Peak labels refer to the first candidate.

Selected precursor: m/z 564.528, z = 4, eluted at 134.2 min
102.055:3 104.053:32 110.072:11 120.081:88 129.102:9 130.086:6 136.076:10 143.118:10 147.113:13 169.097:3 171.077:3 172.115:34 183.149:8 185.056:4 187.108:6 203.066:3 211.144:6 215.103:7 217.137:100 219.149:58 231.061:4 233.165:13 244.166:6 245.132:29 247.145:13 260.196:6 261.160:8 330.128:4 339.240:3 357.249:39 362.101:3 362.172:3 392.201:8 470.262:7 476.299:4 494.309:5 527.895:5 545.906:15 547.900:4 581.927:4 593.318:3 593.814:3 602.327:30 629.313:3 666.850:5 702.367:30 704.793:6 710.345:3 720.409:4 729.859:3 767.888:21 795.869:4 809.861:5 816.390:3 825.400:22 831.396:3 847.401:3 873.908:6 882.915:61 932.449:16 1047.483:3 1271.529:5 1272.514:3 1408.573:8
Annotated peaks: y1 = 147.113; y2 = 260.196; y3 = 357.249; y4 = 494.309; y6 = 720.409; y10++ = 602.327; y11++ = 666.850; y12++ = 702.367; y13++ = 767.888; y14++ = 825.400; y15++ = 882.915; y16++ = 932.449; b2 = 245.132; b3 = 392.201; y1-H2O = 129.102; y1-NH3 = 130.086; y3-H2O = 339.240; y4-H2O = 476.299; y10-H2O++ = 593.318; y10-NH3++ = 593.814; y14-H2O++ = 816.390; y15-H2O++ = 873.908; a2 = 217.137; internal-PL-CO = 183.149; internal-VD-CO = 187.108; internal-DD-CO = 203.066; internal-PL = 211.144; internal-VD = 215.103; internal-FV-CO = 219.149; internal-DD = 231.061; internal-LF-CO = 233.165; internal-FV = 247.145; internal-LF = 261.160; internal-VDD = 330.128; internal-DDM = 362.101; internal-FVD = 362.172; internal-PRETPE = 710.345; E immonium = 102.055; M immonium = 104.053; H immonium = 110.072; F immonium = 120.081
Ranking:
#1 MLFVDDMAEPRETPEHPLK	firm
Modifications: none
Chemical formula: C99H155N25O31S2
Theoretical neutral mass: 2254.0762 Da
Backbone bonds with an ion: 13 of 18
Measured neutral mass: 2254.083 Da
Residues whose order the peaks leave open: M1-L2, P10-T13, P14-E15

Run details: The material is from Homo sapiens. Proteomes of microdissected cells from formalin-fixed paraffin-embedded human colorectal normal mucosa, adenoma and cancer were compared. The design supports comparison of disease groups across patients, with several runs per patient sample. The sample: material: colorectal tissue, microdissected cells (FFPE); clinical group: cancer. Ion dissociation was performed by HCD.